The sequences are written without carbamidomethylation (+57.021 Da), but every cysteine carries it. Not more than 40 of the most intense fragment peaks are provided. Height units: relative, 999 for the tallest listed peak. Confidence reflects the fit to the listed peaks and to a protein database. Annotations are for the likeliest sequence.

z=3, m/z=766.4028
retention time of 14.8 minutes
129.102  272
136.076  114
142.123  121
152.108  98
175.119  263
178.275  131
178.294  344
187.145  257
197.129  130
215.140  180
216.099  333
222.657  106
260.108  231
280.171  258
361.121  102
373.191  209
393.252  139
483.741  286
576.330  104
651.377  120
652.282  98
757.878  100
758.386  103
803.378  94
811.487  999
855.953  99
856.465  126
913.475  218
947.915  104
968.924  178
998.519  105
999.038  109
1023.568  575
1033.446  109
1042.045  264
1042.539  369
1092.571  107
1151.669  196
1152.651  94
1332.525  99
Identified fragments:
  175.119 y1 +R
  811.487 y7
  1023.568 y9 +PD
  1151.669 y10 +K
  576.330 y10^2+
  855.953 y15^2+
  913.475 y16^2+ +D
  998.519 y18^2+ +GI
  1042.045 y19^2+ +S
  1092.571 y20^2+ +T
  215.140 b2 +LT
  197.129 b2-H2O
  187.145 a2
  361.121 ACE internal
  1042.539 y19^2+ isotope
Rank 1: LTSGIDACEAKKPDPNQLALR
Confidence in the match: probable
Lower-ranked matches: -
Chemical formula: C97H165N29O33S; Theoretical neutral mass: 2296.1845 Da; Mass error: +0.9 ppm; Matched intensity: 50%; Cleavages seen: 9 of 20; Protein's organism: Mus musculus; Neutral mass: 2296.187 Da; Order not fixed by the main ion series: G4-I5, A7-K11, P13-D14, P15-L20

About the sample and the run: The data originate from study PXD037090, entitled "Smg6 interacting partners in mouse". Sample origin: Mus musculus. Sample details: material: chromatoid body from testis; genotype: Smg6 germ-cell conditional knockout (Ngn3-Cre); extract: DDX4 immunoprecipitation (chromatoid body isolation). enzyme=trypsin. How were the spectra acquired? On LTQ Orbitrap Elite, using HCD.